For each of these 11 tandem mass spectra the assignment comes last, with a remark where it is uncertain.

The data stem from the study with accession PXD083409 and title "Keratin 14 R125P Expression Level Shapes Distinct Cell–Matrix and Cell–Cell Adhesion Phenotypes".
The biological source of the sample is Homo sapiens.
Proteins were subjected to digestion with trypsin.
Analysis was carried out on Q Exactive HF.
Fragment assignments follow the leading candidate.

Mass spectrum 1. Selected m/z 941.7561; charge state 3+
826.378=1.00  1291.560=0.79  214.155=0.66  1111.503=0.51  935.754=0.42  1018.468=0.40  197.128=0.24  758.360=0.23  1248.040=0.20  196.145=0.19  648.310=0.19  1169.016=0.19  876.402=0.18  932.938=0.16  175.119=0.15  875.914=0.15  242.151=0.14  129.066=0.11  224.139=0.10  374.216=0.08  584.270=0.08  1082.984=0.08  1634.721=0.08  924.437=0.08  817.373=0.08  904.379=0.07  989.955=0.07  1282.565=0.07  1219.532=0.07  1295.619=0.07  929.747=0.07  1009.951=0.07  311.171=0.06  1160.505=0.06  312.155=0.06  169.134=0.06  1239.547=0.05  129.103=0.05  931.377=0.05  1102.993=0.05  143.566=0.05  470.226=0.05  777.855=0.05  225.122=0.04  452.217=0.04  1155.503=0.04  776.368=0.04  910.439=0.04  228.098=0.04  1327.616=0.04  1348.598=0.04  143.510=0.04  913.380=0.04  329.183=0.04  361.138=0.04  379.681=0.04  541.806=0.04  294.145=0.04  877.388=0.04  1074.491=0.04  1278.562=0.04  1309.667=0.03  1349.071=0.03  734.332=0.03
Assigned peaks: 169.134 is internal VP-CO; 175.119 is y1; 197.128 is internal VP; 214.155 is a2; 224.139 is b2-H2O; 225.122 is b2-NH3; 242.151 is b2; 311.171 is b3-H2O; 312.155 is b3-NH3; 329.183 is b3; 361.138 is internal SGTD; 374.216 is y3; 379.681 is y6-H2O++; 470.226 is b5-NH3; 584.270 is b6-H2O; 648.310 is y10++; 734.332 is y12++; 758.360 is y6-H2O; 776.368 is y6; 777.855 is y13++; 817.373 is y14-H2O++; 826.378 is y14++; 875.914 is y15++; 932.938 is y16++; 935.754 is p-H2O+++; 989.955 is y17++; 1009.951 is y18-NH3++; 1018.468 is y18++; 1074.491 is y19-NH3++; 1082.984 is y19++; 1102.993 is y20-NH3++; 1111.503 is y20++; 1155.503 is b12-NH3; 1160.505 is y21-NH3++; 1169.016 is y21++; 1219.532 is y22++; 1239.547 is y23-NH3++; 1248.040 is y23++; 1282.565 is y24-H2O++; 1291.560 is y24++; 1295.619 is y10; 1634.721 is y14-NH3
Best match: QISGTDGEGNNVPSGDFSREW(+15.99)AEAQR
Match confidence: favoured

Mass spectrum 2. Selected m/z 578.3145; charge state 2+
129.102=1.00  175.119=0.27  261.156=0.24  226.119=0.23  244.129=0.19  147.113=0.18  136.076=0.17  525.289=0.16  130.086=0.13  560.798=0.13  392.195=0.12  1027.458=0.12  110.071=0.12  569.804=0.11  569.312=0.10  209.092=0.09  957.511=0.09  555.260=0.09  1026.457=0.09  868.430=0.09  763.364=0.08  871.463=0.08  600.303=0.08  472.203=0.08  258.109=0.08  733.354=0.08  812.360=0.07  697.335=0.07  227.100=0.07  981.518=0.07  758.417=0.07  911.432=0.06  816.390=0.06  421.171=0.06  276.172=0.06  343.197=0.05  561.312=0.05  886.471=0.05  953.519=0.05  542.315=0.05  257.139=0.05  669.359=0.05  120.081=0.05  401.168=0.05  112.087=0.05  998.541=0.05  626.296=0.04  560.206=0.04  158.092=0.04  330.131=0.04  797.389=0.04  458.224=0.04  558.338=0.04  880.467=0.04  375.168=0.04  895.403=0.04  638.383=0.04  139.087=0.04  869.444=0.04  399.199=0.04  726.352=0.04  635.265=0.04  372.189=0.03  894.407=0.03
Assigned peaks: 112.087 is imm R-NH3; 158.092 is y1-NH3; 175.119 is y1; 399.199 is b7++; 558.338 is y5; 569.312 is p-H2O++; 569.804 is p-NH3++; 669.359 is y6-H2O; 726.352 is b6; 758.417 is y7; 797.389 is b7; 868.430 is b8; 869.444 is y8-NH3; 886.471 is y8; 953.519 is a9; 957.511 is y9; 981.518 is b9
Best match: (+42.01)-RAQAEQAALR
Match confidence: favoured

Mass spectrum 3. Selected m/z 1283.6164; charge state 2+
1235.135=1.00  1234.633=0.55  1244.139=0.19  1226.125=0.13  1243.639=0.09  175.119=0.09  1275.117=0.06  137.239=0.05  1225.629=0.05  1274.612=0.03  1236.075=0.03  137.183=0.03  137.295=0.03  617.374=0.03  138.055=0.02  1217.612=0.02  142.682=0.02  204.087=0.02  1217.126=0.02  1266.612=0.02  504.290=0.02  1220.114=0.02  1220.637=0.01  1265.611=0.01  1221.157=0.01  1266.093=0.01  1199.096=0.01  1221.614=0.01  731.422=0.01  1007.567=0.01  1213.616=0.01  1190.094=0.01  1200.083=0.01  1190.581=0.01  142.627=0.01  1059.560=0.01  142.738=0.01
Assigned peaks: 175.119 is y1; 504.290 is y5; 617.374 is y6; 731.422 is y7; 1007.567 is y9; 1190.581 is y23++; 1234.633 is p-H3PO4++; 1235.135 is p-H3PO4++ isotope; 1274.612 is p-H2O++; 1275.117 is p-NH3++
Best match: VSLAGAC(+57.02)GVGGYGSRS(+79.97)LYNLGGSKR
Match confidence: outside chance
Other candidates: VSLAGAC(+57.02)GVGGYGS(+79.97)RSLYNLGGSKR [outside chance]; VS(+79.97)LAGAC(+57.02)GVGGYGSRSLYNLGGSKR [outside chance]

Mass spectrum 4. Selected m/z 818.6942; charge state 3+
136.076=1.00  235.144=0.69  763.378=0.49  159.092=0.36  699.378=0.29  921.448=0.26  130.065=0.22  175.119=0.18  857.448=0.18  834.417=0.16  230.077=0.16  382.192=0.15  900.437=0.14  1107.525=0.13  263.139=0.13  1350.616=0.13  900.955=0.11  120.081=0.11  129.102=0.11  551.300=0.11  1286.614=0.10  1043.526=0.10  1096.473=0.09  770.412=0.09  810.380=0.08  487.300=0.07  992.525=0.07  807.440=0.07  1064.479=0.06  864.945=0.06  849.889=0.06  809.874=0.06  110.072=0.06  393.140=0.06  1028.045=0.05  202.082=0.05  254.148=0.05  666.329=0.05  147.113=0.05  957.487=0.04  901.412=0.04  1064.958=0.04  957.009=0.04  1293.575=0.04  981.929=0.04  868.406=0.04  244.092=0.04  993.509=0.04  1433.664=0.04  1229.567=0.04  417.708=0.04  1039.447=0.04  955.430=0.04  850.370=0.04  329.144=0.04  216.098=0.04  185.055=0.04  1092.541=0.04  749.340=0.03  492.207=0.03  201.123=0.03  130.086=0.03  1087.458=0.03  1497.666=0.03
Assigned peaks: 120.081 is imm F; 136.076 is imm Y; 159.092 is imm W; 175.119 is y1; 202.082 is internal NS; 216.098 is internal TN; 230.077 is internal NN(+0.98); 235.144 is a2; 244.092 is internal GGE; 263.139 is b2; 329.144 is internal VNN(+0.98); 382.192 is y6++; 393.140 is internal NN(+0.98)Y; 417.708 is y7++; 487.300 is y4-CH4SO; 492.207 is b4; 551.300 is y4; 666.329 is y5; 699.378 is y6-CH4SO; 749.340 is y13++; 763.378 is y6; 770.412 is y7-CH4SO; 834.417 is y7; 849.889 is y15++; 857.448 is y8-CH4SO; 921.448 is y8; 981.929 is y17++; 1039.447 is y18++; 1043.526 is y9-CH4SO; 1064.479 is y19-CH4SO++; 1087.458 is b9-NH3; 1096.473 is y19++; 1107.525 is y9; 1286.614 is y12-CH4SO; 1293.575 is y11; 1350.616 is y12; 1497.666 is y13
Best match: YVNN(+0.98)YTNSFGGEWSAPDTM(+15.99)KR
Match confidence: probable
Other candidates: YVN(+0.98)NYTNSFGGEWSAPDTM(+15.99)KR [outside chance]

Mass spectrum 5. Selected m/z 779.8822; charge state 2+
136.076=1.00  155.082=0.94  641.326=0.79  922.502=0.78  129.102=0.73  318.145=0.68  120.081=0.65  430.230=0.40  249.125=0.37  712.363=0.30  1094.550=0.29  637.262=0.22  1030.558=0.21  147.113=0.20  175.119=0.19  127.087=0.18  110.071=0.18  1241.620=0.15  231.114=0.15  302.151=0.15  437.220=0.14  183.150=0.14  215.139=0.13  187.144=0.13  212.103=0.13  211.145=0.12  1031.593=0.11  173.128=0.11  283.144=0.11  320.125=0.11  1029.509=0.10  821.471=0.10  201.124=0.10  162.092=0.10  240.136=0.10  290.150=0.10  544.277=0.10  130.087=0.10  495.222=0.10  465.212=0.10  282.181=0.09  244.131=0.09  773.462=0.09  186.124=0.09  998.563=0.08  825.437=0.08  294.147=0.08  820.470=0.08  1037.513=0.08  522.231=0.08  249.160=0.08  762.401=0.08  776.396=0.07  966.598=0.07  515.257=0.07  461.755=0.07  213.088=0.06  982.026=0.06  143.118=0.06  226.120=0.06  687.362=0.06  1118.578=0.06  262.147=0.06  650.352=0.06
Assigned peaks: 120.081 is imm F; 127.087 is a2; 129.102 is y1-H2O; 130.087 is y1-NH3; 136.076 is imm Y; 147.113 is y1; 155.082 is b2; 183.150 is internal PL-CO; 211.145 is internal PL; 212.103 is internal PN; 213.088 is internal DP; 244.131 is y2-H2O; 282.181 is internal PLA; 290.150 is a3; 318.145 is b3; 320.125 is internal FGD; 430.230 is y4; 437.220 is a4; 461.755 is y9++; 465.212 is b4; 495.222 is internal PNPAD; 522.231 is b5; 544.277 is y5; 637.262 is b6; 641.326 is y6; 712.363 is y7; 922.502 is y9; 1094.550 is y11; 1241.620 is y12
Best match: (+26.02)-AGYFGDPLAPNPADK
Match confidence: probable

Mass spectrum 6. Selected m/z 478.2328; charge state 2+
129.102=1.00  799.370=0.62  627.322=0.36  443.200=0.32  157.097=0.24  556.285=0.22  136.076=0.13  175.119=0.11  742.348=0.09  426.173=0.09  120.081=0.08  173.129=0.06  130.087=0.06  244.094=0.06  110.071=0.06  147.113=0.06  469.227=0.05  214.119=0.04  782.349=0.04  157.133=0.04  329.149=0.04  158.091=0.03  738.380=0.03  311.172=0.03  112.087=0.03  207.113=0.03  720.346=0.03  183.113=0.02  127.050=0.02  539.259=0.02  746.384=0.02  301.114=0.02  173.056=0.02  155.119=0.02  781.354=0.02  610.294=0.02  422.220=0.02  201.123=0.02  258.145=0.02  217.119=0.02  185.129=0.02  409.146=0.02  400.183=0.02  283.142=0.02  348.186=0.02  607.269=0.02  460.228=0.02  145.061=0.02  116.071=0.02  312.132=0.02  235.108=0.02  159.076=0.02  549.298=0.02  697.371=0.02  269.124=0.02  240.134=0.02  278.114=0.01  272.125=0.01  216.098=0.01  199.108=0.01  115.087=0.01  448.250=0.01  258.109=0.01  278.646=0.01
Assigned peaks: nothing assigned
Best match: no confident match

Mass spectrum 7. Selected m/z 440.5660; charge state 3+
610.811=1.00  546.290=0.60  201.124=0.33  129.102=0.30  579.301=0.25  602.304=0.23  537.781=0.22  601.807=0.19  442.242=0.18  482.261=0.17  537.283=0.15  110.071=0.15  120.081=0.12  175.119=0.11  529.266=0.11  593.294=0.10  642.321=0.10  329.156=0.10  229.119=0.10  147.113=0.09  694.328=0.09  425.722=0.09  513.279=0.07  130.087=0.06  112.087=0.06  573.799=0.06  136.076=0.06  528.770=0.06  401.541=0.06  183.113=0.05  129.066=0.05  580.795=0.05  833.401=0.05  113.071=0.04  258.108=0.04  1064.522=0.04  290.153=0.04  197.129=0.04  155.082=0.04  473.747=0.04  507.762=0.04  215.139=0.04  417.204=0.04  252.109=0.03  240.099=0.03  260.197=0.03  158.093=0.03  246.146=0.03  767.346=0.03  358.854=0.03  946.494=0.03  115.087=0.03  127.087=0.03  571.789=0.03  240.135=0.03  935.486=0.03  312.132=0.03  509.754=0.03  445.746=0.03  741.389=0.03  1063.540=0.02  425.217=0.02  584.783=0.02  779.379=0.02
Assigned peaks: 110.071 is imm H; 112.087 is imm R-NH3; 158.093 is y1-NH3; 175.119 is y1; 201.124 is a2; 229.119 is b2; 240.099 is internal EQ-H2O; 258.108 is internal EQ; 290.153 is y5++; 312.132 is y3-NH3; 329.156 is y3; 417.204 is y7-NH3++; 425.217 is y4-NH3; 425.722 is y7++; 442.242 is y4; 473.747 is y8-NH3++; 482.261 is y8++; 513.279 is internal QIRD; 537.283 is y9-H2O++; 537.781 is y9-NH3++; 546.290 is y9++; 579.301 is y5; 601.807 is y10-H2O++; 602.304 is y10-NH3++; 610.811 is y10++; 694.328 is y6; 741.389 is b6; 833.401 is y7-NH3; 946.494 is y8-NH3
Best match: VEQIRDHIN(-17.03)GR
Match confidence: favoured

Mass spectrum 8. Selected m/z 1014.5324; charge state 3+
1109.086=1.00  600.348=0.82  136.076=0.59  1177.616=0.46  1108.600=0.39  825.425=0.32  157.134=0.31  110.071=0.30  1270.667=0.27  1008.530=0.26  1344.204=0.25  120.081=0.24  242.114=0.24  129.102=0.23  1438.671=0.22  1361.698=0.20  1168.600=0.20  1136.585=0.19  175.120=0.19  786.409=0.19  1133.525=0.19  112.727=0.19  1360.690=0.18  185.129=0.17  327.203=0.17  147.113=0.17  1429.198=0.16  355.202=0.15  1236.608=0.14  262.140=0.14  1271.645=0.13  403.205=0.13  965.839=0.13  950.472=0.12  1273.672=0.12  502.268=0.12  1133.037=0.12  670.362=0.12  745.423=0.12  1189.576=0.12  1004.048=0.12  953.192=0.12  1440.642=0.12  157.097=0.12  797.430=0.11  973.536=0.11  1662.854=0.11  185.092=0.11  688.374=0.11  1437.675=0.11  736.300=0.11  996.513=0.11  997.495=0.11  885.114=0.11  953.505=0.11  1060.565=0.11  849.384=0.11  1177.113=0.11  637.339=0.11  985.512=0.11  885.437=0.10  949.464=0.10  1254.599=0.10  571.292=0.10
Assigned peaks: 110.071 is imm H; 120.081 is imm F; 129.102 is y1-H2O; 136.076 is imm Y; 147.113 is y1; 157.097 is a2; 185.092 is b2; 242.114 is b3; 262.140 is y2; 327.203 is a4; 355.202 is b4; 502.268 is b5; 571.292 is b6-H2O; 637.339 is y10++; 670.362 is b7-H2O; 688.374 is b7; 745.423 is y6; 797.430 is a8; 825.425 is b8; 973.536 is y8; 1008.530 is p-NH3+++; 1108.600 is y20++; 1136.585 is y9; 1168.600 is y21-NH3++; 1177.113 is y21++; 1177.616 is y21++ isotope; 1273.672 is y10; 1360.690 is y11; 1361.698 is y11 isotope
Best match: SPGLFSVHPSTGVITTVSHYLDREVVDK at M+1
Match confidence: probable

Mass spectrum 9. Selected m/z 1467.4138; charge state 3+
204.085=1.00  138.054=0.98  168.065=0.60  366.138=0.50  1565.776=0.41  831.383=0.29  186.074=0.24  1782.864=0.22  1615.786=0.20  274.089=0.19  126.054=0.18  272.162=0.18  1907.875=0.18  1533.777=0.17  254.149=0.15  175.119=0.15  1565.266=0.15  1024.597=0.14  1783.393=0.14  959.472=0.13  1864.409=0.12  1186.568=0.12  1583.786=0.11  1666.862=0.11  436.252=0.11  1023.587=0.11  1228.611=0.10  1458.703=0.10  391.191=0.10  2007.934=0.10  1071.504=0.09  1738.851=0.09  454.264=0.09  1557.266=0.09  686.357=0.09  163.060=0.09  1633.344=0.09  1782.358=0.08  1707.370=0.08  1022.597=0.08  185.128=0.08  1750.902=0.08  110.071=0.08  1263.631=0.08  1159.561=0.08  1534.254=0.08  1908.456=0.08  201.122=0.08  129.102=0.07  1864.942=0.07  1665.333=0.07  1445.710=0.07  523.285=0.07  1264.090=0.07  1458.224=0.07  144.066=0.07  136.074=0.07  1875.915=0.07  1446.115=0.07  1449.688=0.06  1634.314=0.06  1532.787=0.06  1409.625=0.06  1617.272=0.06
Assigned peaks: 136.074 is imm Y; 175.119 is y1; 185.128 is b2; 254.149 is b3-H2O; 272.162 is b3; 391.191 is y3; 454.264 is b5-H2O; 831.383 is y7; 959.472 is y8; 1071.504 is y9-NH3; 1159.561 is y10; 1186.568 is y21++; 1565.266 is y28++; 1565.776 is y28++ isotope; 1583.786 is y14-H2O; 1615.786 is y29++; 1665.333 is y30++; 1738.851 is y31++; 1782.358 is y32++; 1782.864 is y32++ isotope
Best match: ALSLSLSYSFVTPLTSM(+15.99)VITKPEGQ(+0.98)EQSQVAEKPVEDESR at M+2
Match confidence: outside chance
Other candidates: ALSLSLSYSFVTPLTSM(+15.99)VITKPEGQEQSQ(+0.98)VAEKPVEDESR at M+2 [outside chance]; ALSLSLSYSFVTPLTSM(+15.99)VITKPEGQEQ(+0.98)SQVAEKPVEDESR at M+2 [outside chance]

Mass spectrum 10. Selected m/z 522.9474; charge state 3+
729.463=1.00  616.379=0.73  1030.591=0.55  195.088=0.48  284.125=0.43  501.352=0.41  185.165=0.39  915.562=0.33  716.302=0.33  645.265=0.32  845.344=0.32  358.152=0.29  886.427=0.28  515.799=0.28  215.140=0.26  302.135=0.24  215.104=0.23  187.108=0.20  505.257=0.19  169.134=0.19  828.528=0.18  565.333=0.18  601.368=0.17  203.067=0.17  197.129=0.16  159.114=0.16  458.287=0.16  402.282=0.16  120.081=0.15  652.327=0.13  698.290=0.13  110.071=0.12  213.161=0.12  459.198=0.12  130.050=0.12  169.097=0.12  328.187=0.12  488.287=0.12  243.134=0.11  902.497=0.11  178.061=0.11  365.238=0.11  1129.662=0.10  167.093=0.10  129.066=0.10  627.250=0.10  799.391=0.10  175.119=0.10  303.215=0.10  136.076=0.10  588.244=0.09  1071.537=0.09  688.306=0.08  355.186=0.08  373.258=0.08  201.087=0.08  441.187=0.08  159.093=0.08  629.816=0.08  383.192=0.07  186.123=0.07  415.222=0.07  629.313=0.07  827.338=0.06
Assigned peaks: 120.081 is imm F; 159.093 is imm W; 175.119 is y1; 505.257 is y4; 629.313 is y9++; 629.816 is y9++ isotope; 652.327 is y5; 799.391 is y6; 886.427 is y7; 1071.537 is y8
Best match: IPVWK(+57.02)SFFGC(+57.02)LR
Match confidence: uncertain

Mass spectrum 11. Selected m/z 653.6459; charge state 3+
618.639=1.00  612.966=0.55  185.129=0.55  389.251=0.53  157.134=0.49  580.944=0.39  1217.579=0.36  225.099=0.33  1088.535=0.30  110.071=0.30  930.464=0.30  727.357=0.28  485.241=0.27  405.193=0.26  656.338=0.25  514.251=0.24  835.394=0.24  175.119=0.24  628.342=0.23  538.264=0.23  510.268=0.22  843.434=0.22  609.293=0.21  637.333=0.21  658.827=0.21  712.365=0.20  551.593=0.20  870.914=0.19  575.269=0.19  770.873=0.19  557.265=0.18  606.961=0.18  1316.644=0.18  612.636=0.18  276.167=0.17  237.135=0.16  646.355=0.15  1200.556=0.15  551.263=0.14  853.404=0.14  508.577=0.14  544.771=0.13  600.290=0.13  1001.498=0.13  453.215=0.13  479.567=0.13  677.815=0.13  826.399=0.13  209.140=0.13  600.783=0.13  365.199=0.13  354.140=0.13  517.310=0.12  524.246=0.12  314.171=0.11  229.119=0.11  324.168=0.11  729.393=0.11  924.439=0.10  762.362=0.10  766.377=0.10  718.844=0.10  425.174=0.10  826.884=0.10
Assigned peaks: 175.119 is y1; 544.771 is b10++; 557.265 is y8++; 600.290 is b11-H2O++; 600.783 is y9++; 609.293 is b11++; 826.399 is y13-H2O++; 826.884 is y13-NH3++; 835.394 is y13++; 870.914 is y14++; 1088.535 is b10; 1200.556 is y9; 1217.579 is b11
Best match: MSAAELRSLEEMS(+79.97)LRR
Match confidence: outside chance